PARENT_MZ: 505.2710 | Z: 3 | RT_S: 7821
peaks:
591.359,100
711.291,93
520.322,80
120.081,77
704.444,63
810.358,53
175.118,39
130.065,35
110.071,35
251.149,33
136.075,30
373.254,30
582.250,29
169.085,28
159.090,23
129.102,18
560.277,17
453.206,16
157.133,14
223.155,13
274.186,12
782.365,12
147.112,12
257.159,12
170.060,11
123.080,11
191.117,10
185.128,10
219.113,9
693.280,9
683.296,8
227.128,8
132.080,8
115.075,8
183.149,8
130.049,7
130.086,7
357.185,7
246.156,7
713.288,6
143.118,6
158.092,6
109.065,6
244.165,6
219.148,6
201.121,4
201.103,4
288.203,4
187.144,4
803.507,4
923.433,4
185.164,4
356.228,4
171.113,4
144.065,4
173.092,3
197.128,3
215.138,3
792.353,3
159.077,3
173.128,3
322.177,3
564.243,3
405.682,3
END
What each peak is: 175.118: y1 +R, 274.186: y2 +V, 373.254: y3 +V, 520.322: y4 +F, 591.359: y5 +A, 704.444: y6 +L, 803.507: y7 +V, 251.149: b2 +HL, 453.206: b4 +SD, 582.250: b5 +E, 711.291: b6 +E, 810.358: b7 +V, 405.682: b7++, 158.092: y1-NH3, 257.159: y2-NH3, 356.228: y3-NH3, 564.243: b5-H2O, 693.280: b6-H2O, 792.353: b7-H2O, 223.155: a2, 683.296: a6, 782.365: a7, 157.133: int. LA-CO, 173.128: int. LS-CO, 185.128: int. LA, 191.117: int. AF-CO, 201.121: int. LS, 219.113: int. AF, 110.071: H immonium, 120.081: F immonium
Rank 1: HLSDEEVLAFVVR, almost certain
Elemental formula: C68H108N18O21; Calculated mass: 1512.7936 Da; Error: -1.6 ppm; Backbone bonds with an ion: 10 of 12; Precursor neutral mass: 1512.791 Da

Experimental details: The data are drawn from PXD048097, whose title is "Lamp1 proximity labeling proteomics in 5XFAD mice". The sample material stems from Mus musculus. Sample conditions: treatment: proximity labeling with Lamp1 bait. The digestion used trypsin. Fragmentation: HCD; instrument: Q Exactive.